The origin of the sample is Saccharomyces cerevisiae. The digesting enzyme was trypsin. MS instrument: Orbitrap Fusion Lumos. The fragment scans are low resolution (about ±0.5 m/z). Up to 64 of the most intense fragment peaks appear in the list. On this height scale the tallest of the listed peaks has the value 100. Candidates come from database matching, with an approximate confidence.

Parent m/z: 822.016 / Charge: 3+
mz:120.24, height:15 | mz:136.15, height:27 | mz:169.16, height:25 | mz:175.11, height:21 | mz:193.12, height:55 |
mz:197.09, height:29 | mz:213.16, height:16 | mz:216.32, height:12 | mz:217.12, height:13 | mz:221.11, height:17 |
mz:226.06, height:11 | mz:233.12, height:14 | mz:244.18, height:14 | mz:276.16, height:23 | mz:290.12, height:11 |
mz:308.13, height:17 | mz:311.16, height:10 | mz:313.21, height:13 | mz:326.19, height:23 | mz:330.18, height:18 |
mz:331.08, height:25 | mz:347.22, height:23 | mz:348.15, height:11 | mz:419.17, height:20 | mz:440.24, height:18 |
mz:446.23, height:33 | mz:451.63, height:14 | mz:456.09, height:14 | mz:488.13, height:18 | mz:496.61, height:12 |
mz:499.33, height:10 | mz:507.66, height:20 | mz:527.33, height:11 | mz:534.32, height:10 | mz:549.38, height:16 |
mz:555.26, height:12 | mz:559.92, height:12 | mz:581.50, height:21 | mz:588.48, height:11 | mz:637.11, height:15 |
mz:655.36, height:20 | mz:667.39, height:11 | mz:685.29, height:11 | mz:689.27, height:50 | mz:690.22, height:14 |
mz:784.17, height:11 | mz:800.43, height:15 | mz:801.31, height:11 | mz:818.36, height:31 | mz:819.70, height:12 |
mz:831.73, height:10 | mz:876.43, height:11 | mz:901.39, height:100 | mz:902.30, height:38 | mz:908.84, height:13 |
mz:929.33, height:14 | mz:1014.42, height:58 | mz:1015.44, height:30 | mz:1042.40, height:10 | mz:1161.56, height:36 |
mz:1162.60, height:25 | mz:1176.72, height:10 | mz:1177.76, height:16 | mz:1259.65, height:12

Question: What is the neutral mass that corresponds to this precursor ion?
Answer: Computed: 2463.026 Da. Method: (m/z − 1.00728) × 3.

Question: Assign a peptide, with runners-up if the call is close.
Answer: GYSENPVENSQFLT(+79.97)EY(+79.97)VATR
Chance of being right: 98%

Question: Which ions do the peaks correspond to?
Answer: imm Y 136.15; y1 175.11; a2 193.12; b2 221.11; y2 276.16; b3-H2O 290.12; b3 308.13; y3-NH3 330.18; y3 347.22; b4-H2O 419.17; y4 446.23; y9-H3PO4 2+ 581.50; y10-H2O 2+ 685.29; y5 689.27; y5 13C 690.22; y6 818.36; b8 876.43; y7-H3PO4 901.39; y7-H3PO4 13C 902.30; y14 2+ 908.84; y16 2+ or y8-H3PO4 1014.42; y9-H3PO4 1161.56; y9-H3PO4 13C 1162.60; y9 1259.65

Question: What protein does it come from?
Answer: Mitogen-activated protein kinase SLT2/MPK1 (SLT2, Q00772), residues 177 to 196.

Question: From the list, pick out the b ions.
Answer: b2, b3 and b8.

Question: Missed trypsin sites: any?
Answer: None present.